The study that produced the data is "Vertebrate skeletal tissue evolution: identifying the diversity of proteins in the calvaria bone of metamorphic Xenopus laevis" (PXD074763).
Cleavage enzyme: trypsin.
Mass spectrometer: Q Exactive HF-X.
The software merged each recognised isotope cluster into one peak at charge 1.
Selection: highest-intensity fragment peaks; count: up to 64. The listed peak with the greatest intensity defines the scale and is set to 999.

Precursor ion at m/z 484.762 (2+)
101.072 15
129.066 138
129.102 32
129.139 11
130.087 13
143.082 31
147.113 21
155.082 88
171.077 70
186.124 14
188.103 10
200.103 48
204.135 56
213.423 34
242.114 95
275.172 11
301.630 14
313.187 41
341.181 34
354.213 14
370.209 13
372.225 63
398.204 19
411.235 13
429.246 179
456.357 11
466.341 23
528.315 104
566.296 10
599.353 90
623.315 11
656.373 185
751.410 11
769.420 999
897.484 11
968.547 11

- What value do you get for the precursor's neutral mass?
  From (m/z − 1.00728) × 2 we get 967.509 Da.

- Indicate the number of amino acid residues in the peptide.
  12 residues long.

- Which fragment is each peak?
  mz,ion
147.113,y1 +K
204.135,y2 +G
275.172,y3 +A
372.225,y4 +P
429.246,y5 +G
528.315,y6 +V
599.353,y7 +A
656.373,y8 +G
129.102,y1-H2O
130.087,y1-NH3
186.124,y2-H2O
354.213,y4-H2O
188.103,a3

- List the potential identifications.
  SGAPGAVGPAGK [98%]

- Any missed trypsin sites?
  Zero.

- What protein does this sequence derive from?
  Collagen type I alpha 2 L homeolog isoform X1 (col1a2.L, A0A1L8FVR5), residues 958 to 969.

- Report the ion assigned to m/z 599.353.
  The ion y7 gives the peak at m/z 599.353; it corresponds to the last 7 residues (AVGPAGK), charge 1+.

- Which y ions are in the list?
  y1, y2, y3, y4, y5, y6, y7 and y8.